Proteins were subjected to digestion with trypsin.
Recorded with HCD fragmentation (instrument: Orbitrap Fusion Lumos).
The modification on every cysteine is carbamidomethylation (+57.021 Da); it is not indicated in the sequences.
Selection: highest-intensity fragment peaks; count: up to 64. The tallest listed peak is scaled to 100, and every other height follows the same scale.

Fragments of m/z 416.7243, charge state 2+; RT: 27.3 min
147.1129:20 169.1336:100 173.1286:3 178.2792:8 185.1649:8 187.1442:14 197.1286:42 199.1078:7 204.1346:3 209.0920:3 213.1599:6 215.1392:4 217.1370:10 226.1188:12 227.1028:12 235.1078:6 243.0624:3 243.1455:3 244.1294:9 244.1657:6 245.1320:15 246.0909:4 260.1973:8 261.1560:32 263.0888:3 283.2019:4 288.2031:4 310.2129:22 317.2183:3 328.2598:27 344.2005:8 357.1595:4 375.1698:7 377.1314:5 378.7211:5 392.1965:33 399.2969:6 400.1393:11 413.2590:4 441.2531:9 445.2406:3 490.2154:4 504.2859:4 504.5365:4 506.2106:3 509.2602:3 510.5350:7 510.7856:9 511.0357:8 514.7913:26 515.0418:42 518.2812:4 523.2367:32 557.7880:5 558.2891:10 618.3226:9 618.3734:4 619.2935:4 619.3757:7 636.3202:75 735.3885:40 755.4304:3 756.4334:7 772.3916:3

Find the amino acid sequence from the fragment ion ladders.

From precursor m/z 416.7243 and charge 2+, the neutral mass comes to 831.434 Da.

y series, C-terminal residue first, counted from water plus a proton (19.018):
y1 147.1129: +128.0951 = K
y2 261.1560: +114.0431 = N
y3 392.1965: +131.0405 = M
y4 523.2367: +131.0402 = M
y5 636.3202: +113.0835 = L/I
y6 735.3885: +99.0683 = V
MH+ exceeds the last y ion by 97.05, corresponding to P

Reading the b ions from the N-terminus, with a proton (1.007) as the start:
b2 197.1286: +196.1213 = tentatively P + V, order unknown
b3 310.2129: +113.0843 = L/I
b4 441.2531: +131.0402 = M
Whole peptide (MH+, less water) minus the last b ion: 373.18 = a gap that this step does not resolve

PVLMMNK, calculated mass 831.435 Da, is the peptide that was matched. Note that the steps do not separate L from I.

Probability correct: 99%
Peak assignments: a2 169.1336, y5 636.3202, b2 197.1286, y6 735.3885, y3 392.1965, y4 523.2367, y2 261.1560, b3 310.2129, y1 147.1129, internal LM 245.1320, internal LM-CO 217.1370, y2-NH3 244.1294, b4 441.2531, internal VL-CO 185.1649, internal VLM 344.2005, y3-NH3 375.1698, internal VL 213.1599, internal MMN 377.1314, internal MN 246.0909, a4 413.2590, y5-NH3 619.2935, internal LMMN 490.2154, y4-NH3 506.2106, internal MM 263.0888, y2-H2O 243.1455